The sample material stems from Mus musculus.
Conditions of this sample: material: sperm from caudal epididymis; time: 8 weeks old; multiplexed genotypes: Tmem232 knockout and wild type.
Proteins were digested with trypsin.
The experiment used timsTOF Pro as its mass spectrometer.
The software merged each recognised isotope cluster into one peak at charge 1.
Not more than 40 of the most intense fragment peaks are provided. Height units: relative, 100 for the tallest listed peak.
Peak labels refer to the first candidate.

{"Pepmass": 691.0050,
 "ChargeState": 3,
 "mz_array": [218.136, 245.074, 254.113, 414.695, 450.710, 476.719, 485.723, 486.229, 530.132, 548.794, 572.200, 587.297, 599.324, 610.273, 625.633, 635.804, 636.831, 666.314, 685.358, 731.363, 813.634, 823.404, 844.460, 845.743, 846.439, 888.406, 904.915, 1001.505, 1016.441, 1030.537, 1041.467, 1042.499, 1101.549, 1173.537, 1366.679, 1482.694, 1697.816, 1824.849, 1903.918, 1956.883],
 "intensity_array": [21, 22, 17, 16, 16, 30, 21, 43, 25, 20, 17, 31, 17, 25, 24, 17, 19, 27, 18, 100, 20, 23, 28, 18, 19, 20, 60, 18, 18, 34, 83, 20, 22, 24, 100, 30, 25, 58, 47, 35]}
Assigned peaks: b8^2 = 414.695; b10-H2O^2 = 476.719; b10^2 = 485.723; b6-H2O = 610.273; y6 = 731.363; y7 = 844.460; y8 = 1030.537; b11 = 1041.467; y9 = 1101.549
Likeliest peptide: APHNAHAEAAAWLQQQEAK, high, 90%
Modified residues: none
Formula: C90H135N29O28
Intensity explained: 29%
From protein: Nesprin-2 (Syne2, Q6ZWQ0)